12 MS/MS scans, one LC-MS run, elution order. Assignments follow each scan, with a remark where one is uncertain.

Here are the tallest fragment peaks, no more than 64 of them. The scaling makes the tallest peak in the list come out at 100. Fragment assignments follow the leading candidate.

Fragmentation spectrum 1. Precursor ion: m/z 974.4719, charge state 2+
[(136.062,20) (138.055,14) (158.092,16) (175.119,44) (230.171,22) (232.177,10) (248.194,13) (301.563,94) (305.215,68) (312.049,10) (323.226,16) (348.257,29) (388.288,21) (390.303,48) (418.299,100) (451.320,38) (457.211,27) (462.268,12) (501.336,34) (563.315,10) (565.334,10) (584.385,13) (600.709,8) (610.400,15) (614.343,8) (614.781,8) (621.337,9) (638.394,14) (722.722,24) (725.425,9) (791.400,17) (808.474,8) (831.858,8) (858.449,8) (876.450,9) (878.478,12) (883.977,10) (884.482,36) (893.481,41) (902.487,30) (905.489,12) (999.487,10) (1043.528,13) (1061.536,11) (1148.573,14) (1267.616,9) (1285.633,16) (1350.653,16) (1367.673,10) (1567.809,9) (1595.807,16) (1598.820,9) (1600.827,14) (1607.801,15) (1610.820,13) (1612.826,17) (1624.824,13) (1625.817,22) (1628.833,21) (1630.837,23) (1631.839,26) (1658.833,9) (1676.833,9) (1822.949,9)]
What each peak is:
mz,ion
158.092,y1-17
175.119,y1
305.215,intact tag
390.303,a1
418.299,b1
462.268,y4
501.336,b2-64
563.315,y5
565.334,b2
638.394,b3-64
725.425,b4-64
791.400,y7
858.449,b5-18
876.450,b5
Peptide candidates:
1) [TMTpro]-LM[Oxidation]HSSS[Phospho]LNNTSISR as its M+1 isotope [possible]
2) [TMTpro]-LM[Oxidation]HS[Phospho]SSLNNTSISR as its M+1 isotope [unlikely]
3) [TMTpro]-LM[Oxidation]HSS[Phospho]SLNNTSISR as its M+1 isotope [unlikely]
The site of the modification is ambiguous.
Observed mass: 1946.929 Da (M+1 peak)

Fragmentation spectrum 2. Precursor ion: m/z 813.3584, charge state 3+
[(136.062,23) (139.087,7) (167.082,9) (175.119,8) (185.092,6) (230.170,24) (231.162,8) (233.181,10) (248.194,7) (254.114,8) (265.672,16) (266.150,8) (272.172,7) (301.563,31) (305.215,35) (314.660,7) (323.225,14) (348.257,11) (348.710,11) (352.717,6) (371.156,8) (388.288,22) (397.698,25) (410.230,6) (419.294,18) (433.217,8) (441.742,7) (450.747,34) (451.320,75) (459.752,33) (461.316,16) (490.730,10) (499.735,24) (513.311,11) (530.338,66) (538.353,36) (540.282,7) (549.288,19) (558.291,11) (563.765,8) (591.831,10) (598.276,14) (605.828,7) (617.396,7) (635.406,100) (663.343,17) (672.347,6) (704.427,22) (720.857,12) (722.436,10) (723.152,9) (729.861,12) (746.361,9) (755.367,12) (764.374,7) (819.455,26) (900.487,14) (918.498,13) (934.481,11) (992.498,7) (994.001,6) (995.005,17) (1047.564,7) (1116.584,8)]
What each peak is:
mz,ion
167.082,int. PS-18
185.092,int. PS
231.162,b1^2
265.672,b2-98^2
305.215,intact tag
314.660,b2^2
352.717,y4-98^2
371.156,int. PSAD
397.698,b4-18^2
410.230,y5-98^2
433.217,b5-18^2
450.747,b6-98^2
451.320,y1
461.316,b1
490.730,b6-18^2
499.735,b6^2
530.338,b2-98
538.353,y2
563.765,b7^2
598.276,b8-98^2
617.396,y3-18
635.406,y3
704.427,y4-98
819.455,y5-98
900.487,b6-98
934.481,y6-98
1047.564,y7-98
Peptide candidates:
1) [TMTpro]-RS[Phospho]PSADQS[Phospho]LDDS[Phospho]PSK[TMTpro] [probable]
Molecular formula: C79[13C]14H157N22[15N]4O43P3
Bond coverage: 7 of 14
Observed mass: 2437.053 Da
Order not shown by the fragments: P3-D6, S8-S12

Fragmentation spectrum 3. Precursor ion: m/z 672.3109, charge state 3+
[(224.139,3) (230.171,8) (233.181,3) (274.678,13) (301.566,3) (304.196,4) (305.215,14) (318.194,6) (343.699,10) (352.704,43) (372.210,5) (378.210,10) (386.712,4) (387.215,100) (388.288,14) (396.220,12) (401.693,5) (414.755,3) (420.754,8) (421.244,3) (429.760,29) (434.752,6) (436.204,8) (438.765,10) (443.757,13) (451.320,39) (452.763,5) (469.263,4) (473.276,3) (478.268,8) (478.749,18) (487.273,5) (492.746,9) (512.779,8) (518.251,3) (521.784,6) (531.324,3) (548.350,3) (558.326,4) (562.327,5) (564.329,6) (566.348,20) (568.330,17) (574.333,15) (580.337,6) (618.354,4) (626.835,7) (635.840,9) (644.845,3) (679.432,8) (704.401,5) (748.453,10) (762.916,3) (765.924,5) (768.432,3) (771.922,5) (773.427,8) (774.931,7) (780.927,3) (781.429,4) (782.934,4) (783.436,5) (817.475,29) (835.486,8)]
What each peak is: no ion series assigned
Peptide candidates: no peptide assigned
Observed mass: 2013.911 Da

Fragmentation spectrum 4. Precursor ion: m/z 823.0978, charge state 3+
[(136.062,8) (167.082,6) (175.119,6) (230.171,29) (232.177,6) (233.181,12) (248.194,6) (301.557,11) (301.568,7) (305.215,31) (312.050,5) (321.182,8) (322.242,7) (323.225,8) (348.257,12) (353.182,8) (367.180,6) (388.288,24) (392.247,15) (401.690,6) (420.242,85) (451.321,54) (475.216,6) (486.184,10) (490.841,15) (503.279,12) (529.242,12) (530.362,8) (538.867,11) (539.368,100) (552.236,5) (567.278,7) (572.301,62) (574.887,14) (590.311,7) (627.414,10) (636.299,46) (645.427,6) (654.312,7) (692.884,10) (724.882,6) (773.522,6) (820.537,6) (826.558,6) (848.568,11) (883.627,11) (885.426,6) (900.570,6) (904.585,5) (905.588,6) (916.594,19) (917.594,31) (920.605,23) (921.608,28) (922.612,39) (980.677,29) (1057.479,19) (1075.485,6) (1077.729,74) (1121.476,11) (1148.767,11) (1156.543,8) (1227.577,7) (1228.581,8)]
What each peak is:
mz,ion
305.215,intact tag
392.247,a1
420.242,b1
451.321,y1
486.184,int. PSEGD
490.841,y3^2
503.279,b2-64
530.362,int. PK[TMTpro]
539.368,y4^2
567.278,b2
574.887,y5^2
627.414,int. PPK[TMTpro]
636.299,b3-98
883.627,y2
980.677,y3
1077.729,y4
1121.476,b8-98
1148.767,y5
Peptide candidates:
1) [TMTpro]-DM[Oxidation]S[Phospho]PSEGDVAPPK[TMTpro]K[TMTpro] as its M+1 isotope [likely]
2) [TMTpro]-DM[Oxidation]SPS[Phospho]EGDVAPPK[TMTpro]K[TMTpro] as its M+1 isotope [unlikely]
The site of the modification is ambiguous.
Observed mass: 2466.272 Da (M+1 peak)

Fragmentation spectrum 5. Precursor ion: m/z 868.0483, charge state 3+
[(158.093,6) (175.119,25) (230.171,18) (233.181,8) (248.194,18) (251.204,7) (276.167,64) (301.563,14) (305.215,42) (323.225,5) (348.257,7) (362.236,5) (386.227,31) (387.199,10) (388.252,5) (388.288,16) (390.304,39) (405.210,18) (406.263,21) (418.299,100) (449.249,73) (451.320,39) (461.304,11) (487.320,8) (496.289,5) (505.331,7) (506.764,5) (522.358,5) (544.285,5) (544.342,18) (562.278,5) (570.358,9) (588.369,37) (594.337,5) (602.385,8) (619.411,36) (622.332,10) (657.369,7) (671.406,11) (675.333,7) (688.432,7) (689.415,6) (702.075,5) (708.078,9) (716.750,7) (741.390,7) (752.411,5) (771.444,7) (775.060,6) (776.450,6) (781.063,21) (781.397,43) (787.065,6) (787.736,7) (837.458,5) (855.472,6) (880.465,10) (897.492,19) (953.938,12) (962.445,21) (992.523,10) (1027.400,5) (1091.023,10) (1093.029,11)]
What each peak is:
mz,ion
158.093,y1-17
175.119,y1
276.167,y2
305.215,intact tag
386.227,y6^2
387.199,y3-18
390.304,a1
405.210,y3
418.299,b1
449.249,y8-98^2
496.289,int. PLRE
506.764,y9-98^2
544.285,y4-17
602.385,b3
657.369,y5-17
671.406,b4-18
689.415,b4
771.444,y6
776.450,b5
897.492,y8-98
992.523,b7
Peptide candidates:
1) [TMTpro]-LPSSSSEM[Oxidation]GS[Phospho]QDGS[Phospho]PLRETR as its M+1 isotope [likely]
2) [TMTpro]-LPSSSS[Phospho]EM[Oxidation]GSQDGS[Phospho]PLRETR as its M+1 isotope [unlikely]
The site of the modification is ambiguous.
Observed mass: 2601.123 Da (M+1 peak)

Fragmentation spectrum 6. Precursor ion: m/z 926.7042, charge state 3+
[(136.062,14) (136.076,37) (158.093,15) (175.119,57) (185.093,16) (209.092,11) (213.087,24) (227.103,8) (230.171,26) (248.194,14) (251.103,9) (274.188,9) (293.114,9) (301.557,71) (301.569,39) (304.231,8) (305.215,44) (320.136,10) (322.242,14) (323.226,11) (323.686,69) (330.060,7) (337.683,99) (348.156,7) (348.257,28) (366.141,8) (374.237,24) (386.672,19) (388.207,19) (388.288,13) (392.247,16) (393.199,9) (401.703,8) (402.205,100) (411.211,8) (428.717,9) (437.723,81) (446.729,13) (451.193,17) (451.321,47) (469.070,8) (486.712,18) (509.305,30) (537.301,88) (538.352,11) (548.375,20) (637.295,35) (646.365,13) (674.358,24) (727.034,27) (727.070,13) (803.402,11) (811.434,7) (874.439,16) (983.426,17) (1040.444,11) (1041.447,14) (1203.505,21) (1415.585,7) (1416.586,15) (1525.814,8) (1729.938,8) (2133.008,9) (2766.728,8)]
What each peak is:
mz,ion
136.076,immonium Y
158.093,y1-17
175.119,y1
185.093,int. PS
209.092,int. EP-18
213.087,int. PD
227.103,int. EP
251.103,int. SY
293.114,int. YE
305.215,intact tag
337.683,b3-98^2
348.156,int. PSY
386.672,b3^2
402.205,b4-98^2
437.723,b5-98^2
451.193,b4^2
486.712,b5^2
537.301,b2-98
637.295,y5
674.358,b3-98
803.402,b4-98
874.439,b5-98
983.426,y9-98
1040.444,y10-98
1041.447,y10-98 13C
1203.505,y11-98
1415.585,y13-98
1416.586,y13-98 13C
Peptide candidates:
1) [TMTpro]-S[Phospho]YHEAYEPDYGGGYS[Phospho]PSYDR as its M+1 isotope [likely]
Observed mass: 2777.091 Da (M+1 peak)

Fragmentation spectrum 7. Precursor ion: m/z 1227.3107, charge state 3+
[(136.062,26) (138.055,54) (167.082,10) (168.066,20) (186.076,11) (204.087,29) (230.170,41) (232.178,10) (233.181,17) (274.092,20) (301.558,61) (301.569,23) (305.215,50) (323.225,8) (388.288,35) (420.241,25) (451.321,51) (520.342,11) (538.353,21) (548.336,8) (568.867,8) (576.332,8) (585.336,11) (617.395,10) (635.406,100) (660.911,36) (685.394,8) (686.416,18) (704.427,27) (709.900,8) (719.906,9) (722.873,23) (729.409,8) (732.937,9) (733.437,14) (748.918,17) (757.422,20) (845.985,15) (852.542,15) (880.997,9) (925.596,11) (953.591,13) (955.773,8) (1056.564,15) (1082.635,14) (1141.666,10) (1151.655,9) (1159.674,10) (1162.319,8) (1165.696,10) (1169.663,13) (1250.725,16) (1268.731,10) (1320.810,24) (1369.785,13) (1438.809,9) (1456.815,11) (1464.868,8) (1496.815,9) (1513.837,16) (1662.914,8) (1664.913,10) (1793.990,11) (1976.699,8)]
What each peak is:
mz,ion
305.215,intact tag
420.241,b1
451.321,y1
520.342,y2-18
538.353,y2
568.867,y5-98^2
576.332,b5-18^2
585.336,b5^2
617.395,y3-18
635.406,y3
660.911,y7-98^2
685.394,b7^2
704.427,y4-98
709.900,y7^2
719.906,b8-18^2
732.937,y9-98^2
733.437,y9-98^2 13C
757.422,b9^2
845.985,y11-98^2
852.542,b2
925.596,a3
953.591,b3
1082.635,b4
1141.666,a5
1151.655,b5-18
1169.663,b5
1250.725,b6-18
1268.731,b6
1320.810,y7-98
1369.785,b7
1438.809,b8-18
1456.815,b8
1464.868,y9-98
1496.815,b9-17
1513.837,b9
Peptide candidates:
1) [TMTpro]-DK[TMTpro]TESVTSGPLS[Phospho]PEGSPSK[TMTpro]S[Phospho]PSK[TMTpro] as its M+1 isotope [confident]
Molecular formula: C128[13C]28H262N30[15N]8O57P2
Bond coverage: 13 of 22
Observed mass: 3678.910 Da (M+1 peak)
Order not shown by the fragments: P10-S16, P17-S20

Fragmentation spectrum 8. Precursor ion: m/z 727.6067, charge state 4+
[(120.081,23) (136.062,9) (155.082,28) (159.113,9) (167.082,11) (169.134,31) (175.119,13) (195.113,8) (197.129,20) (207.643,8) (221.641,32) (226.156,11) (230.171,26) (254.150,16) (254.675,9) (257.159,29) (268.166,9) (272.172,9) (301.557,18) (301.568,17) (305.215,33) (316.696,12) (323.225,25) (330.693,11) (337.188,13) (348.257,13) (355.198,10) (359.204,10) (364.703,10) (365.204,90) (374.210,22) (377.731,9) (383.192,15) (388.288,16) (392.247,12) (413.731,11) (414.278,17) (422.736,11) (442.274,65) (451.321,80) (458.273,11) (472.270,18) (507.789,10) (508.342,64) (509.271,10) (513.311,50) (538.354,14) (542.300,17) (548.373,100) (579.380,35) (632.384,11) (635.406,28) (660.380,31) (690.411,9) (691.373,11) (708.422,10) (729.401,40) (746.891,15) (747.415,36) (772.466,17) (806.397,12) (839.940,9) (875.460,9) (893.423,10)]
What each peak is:
mz,ion
254.675,y2^2
305.215,intact tag
392.247,b1
451.321,y1
508.342,y2
579.380,y3
690.411,y4-18
708.422,y4
Peptide candidates:
1) [TMTpro]-STSDNREEAEATPETEM[Oxidation]EAGK[TMTpro] as its M+1 isotope [possible]
Observed mass: 2906.398 Da (M+1 peak)

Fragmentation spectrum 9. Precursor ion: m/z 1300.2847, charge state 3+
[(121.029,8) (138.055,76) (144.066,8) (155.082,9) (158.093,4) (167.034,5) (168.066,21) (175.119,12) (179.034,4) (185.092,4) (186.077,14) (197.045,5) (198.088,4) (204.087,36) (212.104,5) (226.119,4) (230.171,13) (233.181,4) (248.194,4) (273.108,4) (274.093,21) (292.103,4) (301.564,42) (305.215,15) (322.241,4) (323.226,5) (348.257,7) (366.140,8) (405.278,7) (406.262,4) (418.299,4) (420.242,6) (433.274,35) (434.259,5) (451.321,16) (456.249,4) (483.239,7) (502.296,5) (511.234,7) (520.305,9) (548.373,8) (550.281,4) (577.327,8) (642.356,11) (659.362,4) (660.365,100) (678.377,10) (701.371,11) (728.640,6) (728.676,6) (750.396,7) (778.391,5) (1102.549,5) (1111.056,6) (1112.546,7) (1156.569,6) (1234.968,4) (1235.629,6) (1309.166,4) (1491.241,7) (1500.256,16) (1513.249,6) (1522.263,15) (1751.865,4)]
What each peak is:
mz,ion
158.093,y1-17
175.119,y1
226.119,int. GAP
305.215,intact tag
405.278,a1
433.274,b1
502.296,b2-18
511.234,int. PPGMGA
520.305,b2
577.327,b3
660.365,b4-98
701.371,y7
778.391,y16-98^2
1156.569,y12-98
Peptide candidates:
1) [TMTpro]-QSGT[Phospho]PPGMGAPGIPGASIVGGAGGREPSTTS[Phospho]GGGQLNR as its M+1 isotope [unlikely]
2) [TMTpro]-QSGT[Phospho]PPGMGAPGIPGASIVGGAGGREPS[Phospho]TTSGGGQLNR as its M+1 isotope [unlikely]
3) [TMTpro]-QSGT[Phospho]PPGMGAPGIPGASIVGGAGGREPST[Phospho]TSGGGQLNR as its M+1 isotope [unlikely]
4) [TMTpro]-QSGT[Phospho]PPGMGAPGIPGASIVGGAGGREPSTT[Phospho]SGGGQLNR as its M+1 isotope [unlikely]
The site of the modification is ambiguous.
Observed mass: 3897.832 Da (M+1 peak)

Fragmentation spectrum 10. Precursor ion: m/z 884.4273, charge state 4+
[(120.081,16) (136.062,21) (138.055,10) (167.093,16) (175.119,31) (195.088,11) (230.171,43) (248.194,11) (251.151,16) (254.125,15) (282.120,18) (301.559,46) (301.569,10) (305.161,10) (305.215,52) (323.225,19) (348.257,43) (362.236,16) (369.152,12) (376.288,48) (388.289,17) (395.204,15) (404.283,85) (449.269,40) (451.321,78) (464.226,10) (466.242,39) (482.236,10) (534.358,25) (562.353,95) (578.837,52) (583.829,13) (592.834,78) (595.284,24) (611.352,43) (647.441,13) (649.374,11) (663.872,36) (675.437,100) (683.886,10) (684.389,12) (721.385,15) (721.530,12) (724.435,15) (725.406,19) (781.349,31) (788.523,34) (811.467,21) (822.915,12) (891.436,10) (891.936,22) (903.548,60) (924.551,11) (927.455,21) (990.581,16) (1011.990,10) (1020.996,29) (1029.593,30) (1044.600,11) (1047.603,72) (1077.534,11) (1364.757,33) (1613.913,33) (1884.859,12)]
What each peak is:
mz,ion
120.081,immonium F
167.093,int. GH-28
175.119,y1
195.088,int. GH
251.151,int. HL
282.120,int. SGH
305.161,y2-17
305.215,intact tag
362.236,b1
395.204,int. SGHL
449.269,b2
466.242,y4
534.358,a3
562.353,b3
583.829,b9-18^2
592.834,b9^2
595.284,y5
647.441,a4
649.374,b10^2
663.872,y9^2
675.437,b4
683.886,b11-98^2
684.389,b11-98^2 13C
721.385,y10^2
781.349,y7
788.523,b5
903.548,b6
990.581,b7
1029.593,b8-18
1047.603,b8
Peptide candidates:
1) [TMTpro]-GSIILDSGHLS[Phospho]TAS[Phospho]SSDDLK[TMTpro]GEEGSFR as its M+1 isotope [unlikely]
2) [TMTpro]-GSIILDSGHLS[Phospho]TASS[Phospho]SDDLK[TMTpro]GEEGSFR as its M+1 isotope [unlikely]
3) [TMTpro]-GSIILDSGHLS[Phospho]TASSS[Phospho]DDLK[TMTpro]GEEGSFR as its M+1 isotope [unlikely]
4) [TMTpro]-GSIILDSGHLS[Phospho]T[Phospho]ASSSDDLK[TMTpro]GEEGSFR as its M+1 isotope [unlikely]
The site of the modification is ambiguous.
Observed mass: 3533.680 Da (M+1 peak)

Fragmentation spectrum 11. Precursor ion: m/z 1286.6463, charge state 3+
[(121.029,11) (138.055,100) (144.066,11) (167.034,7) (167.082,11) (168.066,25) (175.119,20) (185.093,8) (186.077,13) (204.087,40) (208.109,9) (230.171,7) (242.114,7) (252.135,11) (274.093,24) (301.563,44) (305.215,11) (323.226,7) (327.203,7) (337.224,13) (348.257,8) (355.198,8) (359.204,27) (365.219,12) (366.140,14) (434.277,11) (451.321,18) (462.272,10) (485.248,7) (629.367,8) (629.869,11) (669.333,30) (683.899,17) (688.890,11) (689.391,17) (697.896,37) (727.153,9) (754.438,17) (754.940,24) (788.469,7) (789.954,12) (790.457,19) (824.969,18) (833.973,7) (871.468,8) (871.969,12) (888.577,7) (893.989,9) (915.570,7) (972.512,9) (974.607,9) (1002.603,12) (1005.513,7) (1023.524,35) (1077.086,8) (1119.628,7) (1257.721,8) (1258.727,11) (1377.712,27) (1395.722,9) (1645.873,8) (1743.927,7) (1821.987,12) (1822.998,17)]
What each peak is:
mz,ion
175.119,y1
242.114,int. PSG
252.135,int. PPG
305.215,intact tag
355.198,int. GLPS
359.204,y3
365.219,int. PPGL
462.272,int. PPPGL
485.248,y5-98
629.367,b9^2
629.869,b9^2 13C
669.333,y7-98
688.890,b10-18^2
689.391,b10-18^2 13C
697.896,b10^2
754.438,b11^2
754.940,b11^2 13C
789.954,b12^2
790.457,b12^2 13C
871.468,y19-98^2
871.969,y19-98^2 13C
915.570,b5
974.607,a6
1002.603,b6
1023.524,y11-98
1257.721,b9
1258.727,b9 13C
1377.712,y15-98
1821.987,b15-98
1822.998,b15-98 13C
Peptide candidates:
1) [TMTpro]-RLNNLSPASHLASSS[Phospho]PPPGLPSGLPSGLPSGS[Phospho]PSR as its M+2 isotope [likely]
2) [TMTpro]-RLNNLSPASHLASS[Phospho]SPPPGLPSGLPSGLPSGS[Phospho]PSR as its M+2 isotope [unlikely]
3) [TMTpro]-RLNNLSPASHLAS[Phospho]SSPPPGLPSGLPSGLPSGS[Phospho]PSR as its M+2 isotope [unlikely]
The site of the modification is ambiguous.
Observed mass: 3856.917 Da (M+2 peak)

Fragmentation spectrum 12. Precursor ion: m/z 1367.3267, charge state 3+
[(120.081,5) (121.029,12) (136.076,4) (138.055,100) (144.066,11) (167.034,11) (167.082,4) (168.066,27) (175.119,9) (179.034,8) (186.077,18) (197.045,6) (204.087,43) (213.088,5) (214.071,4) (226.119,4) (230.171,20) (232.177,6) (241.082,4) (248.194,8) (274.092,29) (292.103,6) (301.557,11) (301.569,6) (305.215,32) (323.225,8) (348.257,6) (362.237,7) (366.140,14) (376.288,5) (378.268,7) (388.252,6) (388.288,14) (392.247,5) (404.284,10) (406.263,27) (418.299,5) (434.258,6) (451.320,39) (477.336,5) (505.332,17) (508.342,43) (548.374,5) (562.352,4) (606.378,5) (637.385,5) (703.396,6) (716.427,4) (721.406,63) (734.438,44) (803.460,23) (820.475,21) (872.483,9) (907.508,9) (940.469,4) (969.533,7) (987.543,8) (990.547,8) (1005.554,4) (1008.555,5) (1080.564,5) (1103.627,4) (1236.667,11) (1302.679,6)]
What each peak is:
mz,ion
305.215,intact tag
378.268,a1
406.263,b1
451.320,y1
477.336,a2
505.332,b2
508.342,y2
606.378,b3
637.385,y3
703.396,b4-18
716.427,y4-18
721.406,b4
734.438,y4
803.460,y5-98
820.475,b5
907.508,b6
987.543,y7-98
990.547,b7-18
1008.555,b7
1103.627,b8-18
1236.667,b9
Peptide candidates:
1) [TMTpro]-TVTDVSTIDGNAAELVSGRPLS[Phospho]DTTEPSS[Phospho]PEGK[TMTpro] as its M+1 isotope [unlikely]
2) [TMTpro]-TVTDVSTIDGNAAELVSGRPLSDTT[Phospho]EPSS[Phospho]PEGK[TMTpro] as its M+1 isotope [unlikely]
3) [TMTpro]-TVTDVSTIDGNAAELVSGRPLSDT[Phospho]TEPSS[Phospho]PEGK[TMTpro] as its M+1 isotope [unlikely]
4) [TMTpro]-TVTDVSTIDGNAAELVS[Phospho]GRPLSDTTEPSS[Phospho]PEGK[TMTpro] as its M+1 isotope [unlikely]
The site of the modification is ambiguous.
Observed mass: 4098.958 Da (M+1 peak)

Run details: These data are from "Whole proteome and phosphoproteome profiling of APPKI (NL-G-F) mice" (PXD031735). The sample was sourced from Mus musculus. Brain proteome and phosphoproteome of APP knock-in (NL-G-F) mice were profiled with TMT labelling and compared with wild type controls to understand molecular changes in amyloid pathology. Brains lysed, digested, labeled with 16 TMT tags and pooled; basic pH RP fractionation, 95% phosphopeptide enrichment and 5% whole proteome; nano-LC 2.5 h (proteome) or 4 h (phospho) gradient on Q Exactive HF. Sample conditions: material: brain. Protein digestion was performed with trypsin. Peptides were fragmented with HCD and the spectra were recorded on Q Exactive HF.